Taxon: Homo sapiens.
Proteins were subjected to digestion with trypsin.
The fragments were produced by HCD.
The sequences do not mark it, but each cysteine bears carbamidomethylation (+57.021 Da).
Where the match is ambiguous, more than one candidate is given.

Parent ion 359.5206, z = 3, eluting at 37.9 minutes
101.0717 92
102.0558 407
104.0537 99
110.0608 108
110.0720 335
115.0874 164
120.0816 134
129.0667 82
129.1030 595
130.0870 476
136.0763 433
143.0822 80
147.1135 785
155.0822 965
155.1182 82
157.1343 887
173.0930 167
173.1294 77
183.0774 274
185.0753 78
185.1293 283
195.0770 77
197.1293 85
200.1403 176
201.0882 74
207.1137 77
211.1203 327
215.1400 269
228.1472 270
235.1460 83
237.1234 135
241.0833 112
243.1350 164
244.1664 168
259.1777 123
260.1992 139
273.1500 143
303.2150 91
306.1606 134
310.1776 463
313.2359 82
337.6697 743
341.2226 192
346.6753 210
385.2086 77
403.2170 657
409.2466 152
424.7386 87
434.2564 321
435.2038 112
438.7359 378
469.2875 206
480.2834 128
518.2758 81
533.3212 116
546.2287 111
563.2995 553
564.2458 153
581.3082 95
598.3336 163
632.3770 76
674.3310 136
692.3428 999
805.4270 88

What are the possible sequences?
#1 EAALEEMRK: firm, 99%

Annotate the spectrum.
m/z 692.3428: y5
m/z 157.1343: AL-CO internal
m/z 147.1135: y1
m/z 337.6697: y5-H2O^2
m/z 403.2170: y6^2
m/z 129.1030: y1-H2O
m/z 563.2995: y4
m/z 130.0870: y1-NH3
m/z 102.0558: a1
m/z 438.7359: y7^2
m/z 434.2564: y3
m/z 185.1293: AL internal
m/z 183.0774: b2-H2O
m/z 215.1400: LE-CO internal
m/z 346.6753: y5^2
m/z 173.0930: a2
m/z 115.0874: AA-CO internal
m/z 243.1350: LE internal
m/z 273.1500: y4-H2O^2
m/z 674.3310: y5-H2O
m/z 104.0537: immonium M
m/z 303.2150: y2
m/z 805.4270: y6
m/z 143.0822: AA internal
m/z 385.2086: b4
m/z 201.0882: b2

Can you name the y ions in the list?
y1, y2, y3, y4, y5, y6 and y7.

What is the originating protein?
Ligand-dependent nuclear receptor-interacting factor 1 (LRIF1, Q5T3J3), residues 756 to 764.

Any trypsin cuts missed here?
Count: 1. Location: after R8.

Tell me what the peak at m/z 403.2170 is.
m/z 403.2170: y6^2, the last 6 residues (LEEMRK), charge 2+.